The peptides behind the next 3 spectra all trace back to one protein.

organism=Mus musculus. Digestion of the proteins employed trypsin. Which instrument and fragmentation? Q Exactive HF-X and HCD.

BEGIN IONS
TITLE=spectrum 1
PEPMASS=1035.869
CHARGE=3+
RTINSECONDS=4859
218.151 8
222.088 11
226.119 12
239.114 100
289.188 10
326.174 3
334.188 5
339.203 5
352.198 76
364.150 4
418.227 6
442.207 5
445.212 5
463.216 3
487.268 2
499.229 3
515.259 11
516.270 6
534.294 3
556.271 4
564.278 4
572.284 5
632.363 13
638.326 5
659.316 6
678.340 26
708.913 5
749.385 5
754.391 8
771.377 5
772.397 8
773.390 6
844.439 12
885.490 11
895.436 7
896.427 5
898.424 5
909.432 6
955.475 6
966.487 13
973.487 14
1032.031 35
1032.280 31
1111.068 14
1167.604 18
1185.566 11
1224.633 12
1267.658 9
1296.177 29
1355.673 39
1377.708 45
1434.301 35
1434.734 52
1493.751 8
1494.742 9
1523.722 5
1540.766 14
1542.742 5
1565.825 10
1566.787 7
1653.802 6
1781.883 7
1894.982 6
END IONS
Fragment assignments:
218.151: y2
239.114: b2
289.188: y3
334.188: b3-H2O
352.198: b3
418.227: y4
487.268: a4
515.259: b4
572.284: b5
632.363: y6
659.316: b6
754.391: b7-H2O
772.397: b7
844.439: y8
885.490: b8
955.475: y9-H2O
973.487: y9
1111.068: y19^2
1167.604: y20^2
1185.566: y11
1267.658: y22^2
1296.177: y23^2
1377.708: y24^2
1434.734: b12-H2O
1493.751: y26-H2O^2
1523.722: y14-NH3
1540.766: y14
1565.825: b13
1781.883: y16
1894.982: y17
Ranked matches:
* THLYGSLLYYLQIAQRPDEPDTLEAAK - confident, 99%

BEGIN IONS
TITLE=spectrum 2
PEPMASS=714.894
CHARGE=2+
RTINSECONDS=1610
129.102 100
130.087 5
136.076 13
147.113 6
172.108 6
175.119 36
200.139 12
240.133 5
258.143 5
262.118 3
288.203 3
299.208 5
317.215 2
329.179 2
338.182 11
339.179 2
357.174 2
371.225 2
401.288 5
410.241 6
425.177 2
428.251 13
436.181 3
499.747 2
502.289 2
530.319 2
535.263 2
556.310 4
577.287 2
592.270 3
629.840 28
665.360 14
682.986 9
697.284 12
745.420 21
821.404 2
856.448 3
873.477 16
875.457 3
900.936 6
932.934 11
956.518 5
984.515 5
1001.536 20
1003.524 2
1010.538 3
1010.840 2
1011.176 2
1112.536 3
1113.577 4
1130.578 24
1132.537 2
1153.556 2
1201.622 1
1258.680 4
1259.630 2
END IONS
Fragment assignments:
175.119: y1
200.139: internal AK
240.133: internal KE-H2O
258.143: internal KE
288.203: y2
299.208: b3
329.179: internal AKE
401.288: y3
410.241: b4-H2O
428.251: b4
556.310: b5
629.840: y11^2
665.360: y12^2
745.420: y7
856.448: y8-NH3
873.477: y8
984.515: y9-NH3
1001.536: y9
1130.578: y10
1258.680: y11
Ranked matches:
* VAKEQQGSAELLR - confident, 99%

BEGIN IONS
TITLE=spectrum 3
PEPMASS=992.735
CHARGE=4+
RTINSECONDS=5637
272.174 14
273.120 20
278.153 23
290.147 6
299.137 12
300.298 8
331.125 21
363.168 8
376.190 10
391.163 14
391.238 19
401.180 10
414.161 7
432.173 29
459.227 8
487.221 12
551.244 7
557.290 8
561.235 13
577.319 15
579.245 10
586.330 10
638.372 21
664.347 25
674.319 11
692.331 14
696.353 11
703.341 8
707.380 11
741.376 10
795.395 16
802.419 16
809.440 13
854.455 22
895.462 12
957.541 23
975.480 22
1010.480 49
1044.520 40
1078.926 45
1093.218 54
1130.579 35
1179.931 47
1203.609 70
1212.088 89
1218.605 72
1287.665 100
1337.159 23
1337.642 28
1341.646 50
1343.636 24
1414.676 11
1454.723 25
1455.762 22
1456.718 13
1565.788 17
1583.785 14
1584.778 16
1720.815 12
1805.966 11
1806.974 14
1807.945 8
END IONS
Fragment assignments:
278.153: y2
299.137: b3-H2O
331.125: internal SQD
363.168: internal FSQ
376.190: internal DFL
391.163: internal QDF
391.238: y3
414.161: b4-H2O
432.173: b4
561.235: b5-H2O
577.319: y4
579.245: b5
664.347: y5
674.319: b6-H2O
692.331: b6
703.341: internal PFSNKE
795.395: y6
895.462: b15^2
1010.480: y8
1130.579: y28^3
1212.088: y20^2
1337.159: y22^2
1341.646: y11
1414.676: b12-H2O
1454.723: y12
1583.785: y13
1584.778: y13 isotope
1720.815: y14
Ranked matches:
* TSQDFLFSQLQHLPFSNKEHEISMLSQMSWLMK - confident, 99%

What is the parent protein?
MKIAA0225 protein (Nup205, Q6ZQG1).